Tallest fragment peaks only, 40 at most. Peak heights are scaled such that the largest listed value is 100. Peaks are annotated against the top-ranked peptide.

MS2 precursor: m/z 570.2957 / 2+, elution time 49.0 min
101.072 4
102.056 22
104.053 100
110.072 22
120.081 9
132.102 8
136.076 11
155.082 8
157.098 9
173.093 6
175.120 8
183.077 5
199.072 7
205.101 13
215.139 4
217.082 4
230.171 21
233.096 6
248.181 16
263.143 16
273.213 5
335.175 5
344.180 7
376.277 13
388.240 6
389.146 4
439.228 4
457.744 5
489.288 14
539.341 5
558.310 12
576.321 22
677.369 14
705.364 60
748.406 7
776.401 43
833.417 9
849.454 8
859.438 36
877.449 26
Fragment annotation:
  102.056 immonium E
  104.053 immonium M
  132.102 y1+
  155.082 int. AT-H2O
  173.093 int. AT
  199.072 int. SE-H2O
  205.101 int. TM-CO
  217.082 int. SE
  230.171 tag ion
  233.096 int. TM
  263.143 y2+
  388.240 b2+
  489.288 b3+
  558.310 b4-H2O+
  576.321 b4+
  677.369 a5+
  705.364 b5+
  748.406 a6+
  776.401 b6+
  849.454 a7+
  859.438 b7-H2O+
  877.449 b7+
Top hit: (tmt)-GTTSEATML (99%)
Theoretical neutral mass: 1138.5743 Da; Share of listed intensity explained: 76%; Backbone bonds with an ion: 7 of 8; Measured neutral mass: 1138.577 Da; Cleavage: one end was not made by the enzyme; Residues the ladder does not order: G1-T2

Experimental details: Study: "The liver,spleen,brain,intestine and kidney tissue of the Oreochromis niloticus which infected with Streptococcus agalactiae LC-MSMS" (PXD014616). Biological source: Oreochromis niloticus niloticus. Sample conditions: fraction: 5. Digestion of the proteins employed trypsin. For these measurements the instrument was Q Exactive and fragmentation was done by HCD.